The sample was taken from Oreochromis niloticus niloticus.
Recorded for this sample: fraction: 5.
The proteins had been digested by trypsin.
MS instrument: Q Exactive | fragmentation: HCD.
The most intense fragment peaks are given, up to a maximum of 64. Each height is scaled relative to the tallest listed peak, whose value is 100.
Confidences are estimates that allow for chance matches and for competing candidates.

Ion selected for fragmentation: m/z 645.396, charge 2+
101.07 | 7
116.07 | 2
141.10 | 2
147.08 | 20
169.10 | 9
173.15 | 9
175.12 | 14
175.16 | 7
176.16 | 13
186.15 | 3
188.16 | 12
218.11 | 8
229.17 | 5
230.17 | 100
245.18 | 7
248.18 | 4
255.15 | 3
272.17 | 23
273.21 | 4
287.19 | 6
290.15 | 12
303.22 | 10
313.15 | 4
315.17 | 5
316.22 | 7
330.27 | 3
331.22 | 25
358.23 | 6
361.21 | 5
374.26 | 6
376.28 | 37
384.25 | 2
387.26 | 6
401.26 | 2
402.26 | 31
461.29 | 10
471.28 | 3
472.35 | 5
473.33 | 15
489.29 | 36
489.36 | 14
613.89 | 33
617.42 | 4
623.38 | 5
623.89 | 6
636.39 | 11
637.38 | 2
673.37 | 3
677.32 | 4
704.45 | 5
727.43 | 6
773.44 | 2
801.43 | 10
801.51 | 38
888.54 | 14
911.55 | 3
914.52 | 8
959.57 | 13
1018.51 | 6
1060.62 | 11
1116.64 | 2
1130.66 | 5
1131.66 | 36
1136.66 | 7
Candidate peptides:
1) (tmt)-TASPSQLK(tmt) | near certain, 99%
Modifications: a TMT 6/10/11-plex tag on the N-terminus and a TMT 6/10/11-plex tag on K8; Formula: C51[13C]8H102N12[15N]2O17; Share of listed intensity explained: 54%; Backbone bonds with an ion: 7 of 7; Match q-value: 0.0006; Protein match: Actin-related protein 2/3 complex subunit (ARPC1A, A0A669C5T8); Protein's organism: Oreochromis niloticus; Observed mass: 1288.777 Da; Order not fixed by the main ion series: none
What each peak is: 230.17: cleaved tag, 801.51: y5, 376.28: y1, 489.29: b3, 402.26: b2, 331.22: b1, 888.54: y6, 489.36: y2, 959.57: y7, 636.39: p-H2O^2, 801.43: b6, 461.29: a3, 303.22: a1, 914.52: b7, 101.07: imm Q, 374.26: a2, 704.45: y4, 313.15: int PSQ, 617.42: y3, 673.37: b5, 471.28: b3-H2O, 401.26: y5^2, 773.44: a6, 384.25: b2-H2O